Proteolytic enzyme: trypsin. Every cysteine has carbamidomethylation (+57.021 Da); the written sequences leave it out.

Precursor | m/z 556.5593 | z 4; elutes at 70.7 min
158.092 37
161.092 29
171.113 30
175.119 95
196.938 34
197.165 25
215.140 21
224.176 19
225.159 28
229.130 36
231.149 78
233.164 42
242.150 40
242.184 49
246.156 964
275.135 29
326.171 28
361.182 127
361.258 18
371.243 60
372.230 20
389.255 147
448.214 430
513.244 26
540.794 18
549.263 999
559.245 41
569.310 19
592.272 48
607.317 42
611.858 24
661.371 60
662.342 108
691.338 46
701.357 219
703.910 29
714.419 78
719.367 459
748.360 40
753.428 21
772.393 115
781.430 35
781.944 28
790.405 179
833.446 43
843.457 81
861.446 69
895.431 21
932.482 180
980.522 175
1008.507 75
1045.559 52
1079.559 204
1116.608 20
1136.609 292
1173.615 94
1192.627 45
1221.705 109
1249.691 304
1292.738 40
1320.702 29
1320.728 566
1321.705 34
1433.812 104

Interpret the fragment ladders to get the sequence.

Neutral mass 2222.208 Da (precursor m/z 556.5593, 4+).

Here is the y series, read from the C-terminus and starting from water plus a proton (19.018):
y1 175.119: +156.101 = R
y2 246.156: +71.037 = A
y3 361.182: +115.026 = D
y4 448.214: +87.032 = S
y5 549.263: +101.049 = T
y6 662.342: +113.079 = L/I
y7 719.367: +57.025 = G
y8 790.405: +71.038 = A
MH+ minus the last y ion: 1432.81 = an unresolved gap

b fragments, read from the N-terminus, starting with one proton (1.007):
b2 242.184: +241.177 = tentatively K + L/I, order unknown
b3 389.255: +147.071 = F
b? 714.419: +325.164 = an unresolved gap
b? 843.457: +129.038 = E
b? 980.522: +137.065 = H
b? 1136.609: +156.087 = tentatively R, or G + V, order unknown
b? 1249.691: +113.082 = L/I
b? 1320.728: +71.037 = A
b? 1433.812: +113.084 = L/I

These steps get as far as {241.177}F{325.164}EH{156.087}LALAGLTSDAR, leaving the gaps open. Any L could be I.

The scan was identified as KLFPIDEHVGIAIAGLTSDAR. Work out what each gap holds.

241.177 = KL (calculated 241.179)
325.164 = PID (calculated 325.164)
156.087 = VG (calculated 156.090)
Total: 2222.206 Da calculated, 2222.208 Da from the precursor.

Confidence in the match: very strong, 99%
Fragment ions: 549.263 [y5], 246.156 [y2], 1320.728 [b12], 719.367 [y7], 448.214 [y4], 1249.691 [b11], 1136.609 [b10], 701.357 [y7-H2O], 790.405 [y8], 980.522 [b8], 389.255 [b3], 361.182 [y3], 772.393 [y8-H2O], 1221.705 [a11], 662.342 [y6], 1433.812 [b13], 175.119 [y1], 843.457 [b7], 714.419 [b6], 371.243 [b3-H2O], 242.184 [b2], 592.272 [int(PIDEH)], 691.338 [int(PIDEHV)], 242.150 [int(GIA)], 1292.738 [a12], 158.092 [y1-NH3], 229.130 [y2-NH3], 171.113 [int(GI)], 275.135 [y5^2], 326.171 [int(PID)], 225.159 [b2-NH3], 215.140 [int(LT)], 372.230 [b3-NH3], 224.176 [b2-H2O], 361.258 [a3]